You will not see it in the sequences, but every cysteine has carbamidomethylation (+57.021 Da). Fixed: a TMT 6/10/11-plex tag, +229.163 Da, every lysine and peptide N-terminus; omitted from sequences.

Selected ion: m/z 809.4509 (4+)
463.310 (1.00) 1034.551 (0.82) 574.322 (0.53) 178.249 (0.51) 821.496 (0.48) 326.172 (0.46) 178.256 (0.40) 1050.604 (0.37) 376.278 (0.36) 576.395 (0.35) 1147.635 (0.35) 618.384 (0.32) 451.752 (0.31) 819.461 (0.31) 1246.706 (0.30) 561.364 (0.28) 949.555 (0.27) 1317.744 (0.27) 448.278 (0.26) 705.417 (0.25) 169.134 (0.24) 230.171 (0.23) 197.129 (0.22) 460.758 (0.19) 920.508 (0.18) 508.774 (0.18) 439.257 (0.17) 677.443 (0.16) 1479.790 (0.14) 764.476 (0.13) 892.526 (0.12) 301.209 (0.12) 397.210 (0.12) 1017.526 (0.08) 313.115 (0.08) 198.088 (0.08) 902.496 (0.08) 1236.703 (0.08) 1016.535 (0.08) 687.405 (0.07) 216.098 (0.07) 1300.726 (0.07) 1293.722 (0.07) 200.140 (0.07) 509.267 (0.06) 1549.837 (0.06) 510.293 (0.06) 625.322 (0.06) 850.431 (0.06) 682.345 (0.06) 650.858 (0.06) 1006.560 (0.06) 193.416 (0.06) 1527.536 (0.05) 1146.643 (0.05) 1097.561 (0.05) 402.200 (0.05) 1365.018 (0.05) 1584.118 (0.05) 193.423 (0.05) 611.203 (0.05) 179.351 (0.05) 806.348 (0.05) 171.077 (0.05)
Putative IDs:
1) AFLGSNTNLVAPVEIGEGSVTGAGSTISK - near certain
Chemical formula: C136[13C]8H238N34[15N]2O47
Calculated mass: 3233.7549 Da
Precursor error: +6.0 ppm
Matched intensity: 74%
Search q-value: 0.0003
Protein match: Bifunctional protein GlmU (glmU, B8FY55)
Taxon: Desulfitobacterium hafniense
Neutral mass: 3233.774 Da
Stretches of unproven order: P12-I15, G16-E17, S19-V20
Fragment assignments: 169.134 -> int(PV-28) | 197.129 -> int(PV) | 198.088 -> int(NT-18) | 216.098 -> int(NT) | 230.171 -> whole tag | 301.209 -> b1 | 326.172 -> int(PVE) | 376.278 -> y1 | 397.210 -> int(APVE) | 439.257 -> int(PVEI) | 448.278 -> b2 | 463.310 -> y2 | 561.364 -> b3 | 576.395 -> y3 | 618.384 -> b4 | 625.322 -> int(PVEIGE) | 677.443 -> y4 | 687.405 -> b5-18 | 705.417 -> b5 | 764.476 -> y5 | 819.461 -> b6 | 821.496 -> y6 | 892.526 -> y7 | 902.496 -> b7-18 | 920.508 -> b7 | 949.555 -> y8 | 1006.560 -> a8 | 1016.535 -> b8-18 | 1017.526 -> b8-17 | 1034.551 -> b8 | 1050.604 -> y9 | 1147.635 -> b9 | 1236.703 -> y11 | 1246.706 -> b10 | 1293.722 -> y12 | 1300.726 -> b11-17 | 1317.744 -> b11 | 1479.790 -> y14

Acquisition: Biological source: Desulfitobacterium hafniense DCB-2. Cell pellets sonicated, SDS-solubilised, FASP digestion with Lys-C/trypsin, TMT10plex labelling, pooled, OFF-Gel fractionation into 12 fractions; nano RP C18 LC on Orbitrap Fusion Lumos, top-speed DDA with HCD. Conditions of this sample: strain: DCB-2; material: cells; extract: OFF-Gel peptide fraction; fraction: 03. Protein digestion was performed with trypsin. Instrument: Orbitrap Fusion Lumos; fragmentation: HCD.